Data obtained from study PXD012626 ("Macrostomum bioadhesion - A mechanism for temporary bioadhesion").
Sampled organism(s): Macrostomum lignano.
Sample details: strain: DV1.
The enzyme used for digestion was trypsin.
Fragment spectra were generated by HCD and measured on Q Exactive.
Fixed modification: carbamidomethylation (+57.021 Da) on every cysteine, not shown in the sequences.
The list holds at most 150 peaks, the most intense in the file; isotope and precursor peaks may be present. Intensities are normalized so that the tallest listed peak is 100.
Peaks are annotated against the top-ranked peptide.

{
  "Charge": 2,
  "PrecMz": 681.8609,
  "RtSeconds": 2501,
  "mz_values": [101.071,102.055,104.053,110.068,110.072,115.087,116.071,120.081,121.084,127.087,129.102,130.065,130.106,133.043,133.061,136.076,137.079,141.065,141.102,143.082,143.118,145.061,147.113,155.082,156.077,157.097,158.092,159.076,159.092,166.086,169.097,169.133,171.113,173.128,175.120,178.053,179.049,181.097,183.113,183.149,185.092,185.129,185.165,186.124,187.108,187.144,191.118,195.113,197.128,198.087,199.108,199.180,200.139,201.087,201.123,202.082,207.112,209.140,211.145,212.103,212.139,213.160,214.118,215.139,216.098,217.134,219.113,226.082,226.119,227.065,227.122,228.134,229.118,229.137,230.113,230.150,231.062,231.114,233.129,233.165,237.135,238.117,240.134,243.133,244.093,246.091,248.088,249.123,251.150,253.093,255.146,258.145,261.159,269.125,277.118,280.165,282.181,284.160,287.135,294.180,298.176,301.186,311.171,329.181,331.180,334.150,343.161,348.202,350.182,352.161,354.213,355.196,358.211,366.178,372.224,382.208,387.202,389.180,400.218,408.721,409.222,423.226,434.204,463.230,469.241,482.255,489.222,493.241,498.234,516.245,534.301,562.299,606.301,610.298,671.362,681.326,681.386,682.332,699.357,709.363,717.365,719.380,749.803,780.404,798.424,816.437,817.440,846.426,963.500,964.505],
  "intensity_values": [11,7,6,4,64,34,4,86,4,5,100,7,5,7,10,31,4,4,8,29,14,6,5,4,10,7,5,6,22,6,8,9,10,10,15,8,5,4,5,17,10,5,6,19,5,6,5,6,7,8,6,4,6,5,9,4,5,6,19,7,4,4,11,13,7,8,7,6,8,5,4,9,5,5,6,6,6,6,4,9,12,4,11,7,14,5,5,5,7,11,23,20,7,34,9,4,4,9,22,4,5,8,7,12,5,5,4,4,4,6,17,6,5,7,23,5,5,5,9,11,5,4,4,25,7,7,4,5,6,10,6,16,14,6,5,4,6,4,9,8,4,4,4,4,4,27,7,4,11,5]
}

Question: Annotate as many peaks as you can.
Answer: 255.146 [y2 +HV], 354.213 [y3 +V], 469.241 [y4 +D], 606.301 [y5 +H], 719.380 [y6 +L], 816.437 [y7 +P], 408.721 [y7(2+)], 963.500 [y8 +F], 482.255 [y8(2+)], 143.082 [b2 +AA], 230.113 [b3 +S], 287.135 [b4 +G], 400.218 [b5 +I], 237.135 [y2-H2O], 798.424 [y7-H2O], 212.103 [b3-H2O], 269.125 [b4-H2O], 382.208 [b5-H2O], 115.087 [a2], 372.224 [a5], 198.087 [ASG-H2O internal], 216.098 [ASG internal], 240.134 [SGI-H2O internal], 258.145 [SGI internal], 329.181 [ASGI internal], 348.202 [PLH internal], 352.161 [HDV internal], 358.211 [IFP internal], 366.178 [LHD internal], 463.230 [PLHD internal], 489.222 [HDVH internal], 562.299 [PLHDV internal], 699.357 [PLHDVH internal], 110.072 [immonium H], 120.081 [immonium F], 121.084 [immonium F M+1], 409.222 [y7(2+) M+1], 817.440 [y7 M+1], 964.505 [y8 M+1]

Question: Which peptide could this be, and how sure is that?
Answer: AASGIFPLHDVHV
Estimated confidence: 99%
Next best: n/a

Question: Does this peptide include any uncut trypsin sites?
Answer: None were missed.

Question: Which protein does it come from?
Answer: 40S ribosomal protein S3a (BOX15_Mlig032962g1, A0A267GAM0), residues 200 to 212; the same sequence is also encoded elsewhere (other genes: 2).

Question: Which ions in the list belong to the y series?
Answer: y2, y3, y4, y5, y6, y7 and y8.